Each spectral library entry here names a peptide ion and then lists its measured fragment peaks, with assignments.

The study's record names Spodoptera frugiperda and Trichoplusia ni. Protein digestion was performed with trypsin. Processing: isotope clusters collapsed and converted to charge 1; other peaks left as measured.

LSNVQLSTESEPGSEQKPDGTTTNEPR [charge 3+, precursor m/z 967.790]
129.102;113
175.119;65 <y1>
186.124;120 <internal NV-CO>
201.123;47 <b2>
202.082;75 <internal SN>
214.118;54 <internal NV>
228.134;56 <internal VQ>
272.172;309 <y2>
297.155;91 <b3-H2O>
301.150;67 <internal SNV>
315.166;229 <b3>
342.177;46 <internal NVQ>
371.156;49 <internal SEPG>
386.240;166 <a4>
414.234;124 <b4>
499.215;92 <internal PGSEQ>
525.266;68 <b5-NH3>
542.297;50 <b5>
610.275;47
627.308;241 <internal PGSEQK>
638.350;56 <b6-NH3>
875.420;311 <y8>
887.464;56
903.427;172
1069.477;49
1087.499;760 <y10>
1215.594;106 <y11>
1343.646;67 <y12>
1695.784;119 <y16-H2O>
1713.800;999 <y16>
1929.874;124 <y18>
1934.822;162
2058.906;58 <y19>
2160.961;69
2228.993;65 <y21-H2O>
2246.997;307 <y21>
2360.083;198 <y22>
2453.094;47
2470.122;130 <y23-H2O>
2488.134;83 <y23>
Certainty: probable

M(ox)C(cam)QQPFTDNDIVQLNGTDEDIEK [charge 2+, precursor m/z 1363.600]
120.081;75 <imm. F>
129.102;104 <y1-H2O>
147.113;110 <y1>
165.069;329
239.115;86
240.098;91
244.075;125 <b2-CH4SO>
257.124;184 <internal QQ>
258.146;105 <y2-H2O>
264.097;79
276.155;130 <y2>
280.078;91 <a2>
289.096;87 <internal C(cam)Q>
308.073;999 <b2>
354.142;262
372.134;210 <b3-CH4SO>
389.240;135 <y3>
417.156;115 <internal C(cam)QQ>
436.132;813 <b3>
453.158;460
461.204;101 <internal PFTD>
500.194;102 <b4-CH4SO>
504.267;169 <y4>
547.166;110 <b4-NH3>
564.190;559 <b4>
633.309;192 <y5>
672.268;84
673.253;77
690.272;319 <internal PFTDND>
748.340;106 <y6>
803.356;87
906.406;378 <y8>
1002.423;111
1020.448;473 <y9>
1133.531;348 <y10>
1244.566;227 <y11-NH3>
1261.589;181 <y11>
1360.665;249 <y12>
1702.831;83
2163.021;185 <y19>
Certainty: confident

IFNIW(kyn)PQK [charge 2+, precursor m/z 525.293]
110.072;137
120.081;866 <imm. F>
129.102;123 <y1-H2O>
130.086;96 <y1-NH3>
136.076;119
147.113;147 <y1>
169.097;102
174.055;100
175.119;64
187.108;173
198.123;49 <internal PQ-CO>
199.181;79
200.139;218 <internal NI-CO>
215.103;185
226.119;346 <internal PQ>
227.175;49
228.134;130 <internal NI>
233.165;534 <a2>
257.129;50
258.145;75 <y2-NH3>
261.159;178 <b2>
262.119;218 <internal FN>
275.171;78 <y2>
307.143;258
312.179;68
316.150;87
337.187;88
354.213;48 <y3-H2O>
372.224;999 <y3>
375.203;146 <b3>
420.228;81
533.312;71
545.272;201 <y4-NH3>
562.299;82 <y4>
675.382;55 <y5>
735.369;146
789.425;206 <y6>
834.439;81
936.492;119 <y7>
949.464;82
Certainty: probable